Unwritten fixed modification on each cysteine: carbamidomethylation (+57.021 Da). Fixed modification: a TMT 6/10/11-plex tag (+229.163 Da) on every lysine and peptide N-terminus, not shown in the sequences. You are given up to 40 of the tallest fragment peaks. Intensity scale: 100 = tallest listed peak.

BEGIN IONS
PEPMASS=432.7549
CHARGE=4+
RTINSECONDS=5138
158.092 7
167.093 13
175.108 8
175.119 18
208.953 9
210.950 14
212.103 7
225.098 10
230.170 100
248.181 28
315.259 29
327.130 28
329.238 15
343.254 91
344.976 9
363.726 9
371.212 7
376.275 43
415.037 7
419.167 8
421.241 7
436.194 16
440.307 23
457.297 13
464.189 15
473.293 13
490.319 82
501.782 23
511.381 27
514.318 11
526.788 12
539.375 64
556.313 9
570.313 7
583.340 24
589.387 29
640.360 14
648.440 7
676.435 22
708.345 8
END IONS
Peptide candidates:
- IPVHPNDHVNK, probability 99%
Modifications: only the fixed ones
Elemental formula: C72[13C]8H128N20[15N]2O20
Calculated mass: 1726.9884 Da
Mass error: +1.2 ppm
Protein: Fumarate hydratase, mitochondrial (FH, P07954)
Organism: Homo sapiens
Stretches of unproven order: P5-N6
Assignments:
| m/z | ion |
|---|---|
| 212.103 | int(PN) |
| 230.170 | intact tag |
| 315.259 | a1 |
| 327.130 | int(PND) |
| 343.254 | b1 |
| 363.726 | y4++ |
| 376.275 | y1 |
| 421.241 | y5++ |
| 440.307 | b2 |
| 464.189 | int(HPND) |
| 473.293 | y2-NH3 |
| 490.319 | y2 |
| 501.782 | b7++ |
| 511.381 | a3 |
| 526.788 | y7++ |
| 539.375 | b3 |
| 570.313 | b8++ |
| 589.387 | y3 |
| 648.440 | a4 |
| 676.435 | b4 |

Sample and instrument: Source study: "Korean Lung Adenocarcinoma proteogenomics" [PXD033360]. This sample is of Homo sapiens origin. Conditions of this sample: material: lung tissue; clinical group: never-smoker lung adenocarcinoma without EGFR or ALK alteration; extract: tryptic peptides, high-pH reversed-phase fraction, global proteome; fraction: 6. The digestion used trypsin. Data were collected with HCD fragmentation on Q Exactive.